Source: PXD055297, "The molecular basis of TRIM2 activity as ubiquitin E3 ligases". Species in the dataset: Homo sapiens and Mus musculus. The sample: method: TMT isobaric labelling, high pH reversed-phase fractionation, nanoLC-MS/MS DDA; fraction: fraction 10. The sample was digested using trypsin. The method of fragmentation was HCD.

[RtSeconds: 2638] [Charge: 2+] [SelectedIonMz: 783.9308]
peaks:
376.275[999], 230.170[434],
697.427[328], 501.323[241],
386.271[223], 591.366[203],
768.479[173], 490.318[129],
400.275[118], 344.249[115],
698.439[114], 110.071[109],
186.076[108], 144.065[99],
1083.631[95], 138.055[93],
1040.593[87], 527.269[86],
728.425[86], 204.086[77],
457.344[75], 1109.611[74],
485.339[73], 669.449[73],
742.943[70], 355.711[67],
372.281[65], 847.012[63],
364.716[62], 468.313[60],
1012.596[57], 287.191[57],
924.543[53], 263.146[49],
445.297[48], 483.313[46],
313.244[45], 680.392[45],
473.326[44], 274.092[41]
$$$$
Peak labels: 376.28 (y1 +K[TMT6plex]), 527.27 (y2 +C[Trioxidation]), 386.27 (b1 +[TMT6plex]-R), 485.34 (b2 +V), 1040.59 (b7), 468.31 (b2-NH3), 680.39 (b4-NH3), 457.34 (a2), 1012.60 (a7), 230.17 (whole tag)
Possible identities:
- [TMT6plex]-RVPDITEC[Trioxidation]K[TMT6plex] - fairly high
Modifications: a TMT 6/10/11-plex tag on the N-terminus, trioxidation on C8 and a TMT 6/10/11-plex tag on K9 | Molecular formula: C60[13C]8H117N15[15N]2O22S | Precursor mass error: -1.2 ppm | Backbone bonds with an ion: 4 of 8 | Neutral mass: 1565.847 Da | Residues whose order the peaks leave open: P3-E7